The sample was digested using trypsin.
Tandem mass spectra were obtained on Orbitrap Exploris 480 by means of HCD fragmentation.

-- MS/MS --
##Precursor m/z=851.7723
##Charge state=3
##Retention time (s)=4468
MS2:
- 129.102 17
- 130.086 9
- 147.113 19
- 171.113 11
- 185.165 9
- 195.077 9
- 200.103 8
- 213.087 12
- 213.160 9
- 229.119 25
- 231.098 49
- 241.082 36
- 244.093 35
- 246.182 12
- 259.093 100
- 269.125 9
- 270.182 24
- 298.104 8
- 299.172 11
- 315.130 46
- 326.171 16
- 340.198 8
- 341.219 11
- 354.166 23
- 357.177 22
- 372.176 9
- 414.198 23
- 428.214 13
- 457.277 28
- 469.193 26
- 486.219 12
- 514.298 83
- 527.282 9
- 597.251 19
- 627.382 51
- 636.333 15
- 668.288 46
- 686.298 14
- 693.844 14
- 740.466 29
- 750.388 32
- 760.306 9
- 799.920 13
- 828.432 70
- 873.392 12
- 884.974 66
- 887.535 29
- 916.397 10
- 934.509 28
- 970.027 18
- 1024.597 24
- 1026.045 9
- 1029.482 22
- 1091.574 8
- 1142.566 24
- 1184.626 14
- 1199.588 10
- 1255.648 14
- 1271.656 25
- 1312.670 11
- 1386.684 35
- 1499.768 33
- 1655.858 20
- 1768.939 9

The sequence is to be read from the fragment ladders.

The precursor appears at m/z 851.7723 with charge 3+; its neutral mass is 2552.295 Da.

y series from the C-terminal end, starting value H2O + H+ (19.018):
y1 147.113: +128.095 = K
y2 246.182: +99.069 = V
y4 457.277: +211.095 = maybe N + P; order not shown
y5 514.298: +57.021 = G
y6 627.382: +113.084 = L/I
y7 740.466: +113.084 = L/I
y8 887.535: +147.069 = F
y9 1024.597: +137.062 = H
y10 1184.626: +160.029 = C(+57.02)
y11 1271.656: +87.030 = S
y12 1386.684: +115.028 = D
y13 1499.768: +113.084 = L/I
y ion 1655.858: +156.090 = maybe R, or G + V; order not shown
y ion 1768.939: +113.081 = L/I
From the end of the y ladder to the whole peptide (MH+): 784.36 = a gap that this step does not resolve

b ladder, read from the N-terminal end, beginning with a proton (1.007):
b2 259.093: +258.086 = maybe E + E
b3 372.176: +113.083 = L/I
b ion 686.298: +314.122 = maybe Q + W; order not shown

Joining the ladders at b 686.298 and y 1768.939: 99.07 = V

Result: [258.086 Da]L[314.122 Da]VL[156.090 Da]LDSC(cam)HFLLG[211.095 Da]VK, incomplete where a mass is shown. Leu and Ile weigh the same, so both are written L.

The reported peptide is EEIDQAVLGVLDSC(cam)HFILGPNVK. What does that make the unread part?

258.086 = EE (calculated 258.085)
314.122 = DQA (calculated 314.123)
156.090 = GV (calculated 156.090)
211.095 = PN (calculated 211.096)
Peptide mass: 2552.294 Da (calculated).

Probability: 99%
Explained peaks: 129.102 y1-18; 130.086 y1-17; 147.113 y1; 171.113 int. AV; 185.165 int. VL-28; 200.103 int. QA; 213.160 int. VL; 229.119 int. ID; 231.098 a2; 241.082 b2-18; 244.093 int. DQ; 246.182 y2; 259.093 b2; 269.125 int. GPN; 270.182 int. VLG; 299.172 int. QAV; 315.130 int. DQA; 341.219 int. AVLG; 354.166 b3-18; 357.177 int. IDQ; 372.176 b3; 414.198 int. DQAV; 428.214 int. IDQA; 457.277 y4; 469.193 b4-18; 486.219 int. EIDQ; 514.298 y5; 597.251 b5-18; 627.382 y6; 636.333 y11(2+); 668.288 b6-18; 686.298 b6; 693.844 y12(2+); 740.466 y7; 750.388 y13(2+); 799.920 y14(2+); 828.432 y15(2+); 884.974 y16(2+); 887.535 y8; 934.509 y17(2+); 970.027 y18(2+); 1024.597 y9; 1091.574 y20(2+); 1184.626 y10; 1271.656 y11; 1386.684 y12; 1499.768 y13; 1655.858 y15; 1768.939 y16